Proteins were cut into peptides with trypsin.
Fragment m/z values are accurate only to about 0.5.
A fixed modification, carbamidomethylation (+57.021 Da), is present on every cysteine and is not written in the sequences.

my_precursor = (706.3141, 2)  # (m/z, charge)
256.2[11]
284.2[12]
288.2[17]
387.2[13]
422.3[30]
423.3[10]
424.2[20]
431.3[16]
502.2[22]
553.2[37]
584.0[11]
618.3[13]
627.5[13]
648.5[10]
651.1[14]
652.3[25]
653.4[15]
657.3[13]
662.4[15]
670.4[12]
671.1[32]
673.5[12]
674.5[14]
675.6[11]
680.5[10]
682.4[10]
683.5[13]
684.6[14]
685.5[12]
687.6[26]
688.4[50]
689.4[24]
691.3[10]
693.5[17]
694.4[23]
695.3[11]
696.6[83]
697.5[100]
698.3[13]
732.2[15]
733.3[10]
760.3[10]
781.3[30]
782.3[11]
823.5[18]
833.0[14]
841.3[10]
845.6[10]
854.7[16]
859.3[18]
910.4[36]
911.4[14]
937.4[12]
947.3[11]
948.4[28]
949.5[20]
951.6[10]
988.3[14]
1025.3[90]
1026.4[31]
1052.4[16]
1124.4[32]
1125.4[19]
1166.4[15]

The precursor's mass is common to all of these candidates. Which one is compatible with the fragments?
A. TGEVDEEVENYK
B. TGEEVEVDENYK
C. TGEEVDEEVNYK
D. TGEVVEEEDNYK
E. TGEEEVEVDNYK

It is A, TGEVDEEVENYK. The matched b and y ions number 14 for A, 7 for B, 8 for C, 7 for D and 5 for E.

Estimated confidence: 0.99
Fragment annotation:
288.2 → b(3)
387.2 → b(4)
424.2 → y(3)
502.2 → b(5)
553.2 → y(4)
627.5 → y(10)^2
652.3 → y(5)
697.5 → p-18^2
760.3 → b(7)
781.3 → y(6)
782.3 → y(6) isotope
841.3 → b(8)-18
859.3 → b(8)
910.4 → y(7)
911.4 → y(7) isotope
988.3 → b(9)
1025.3 → y(8)
1026.4 → y(8) isotope
1124.4 → y(9)
1125.4 → y(9) isotope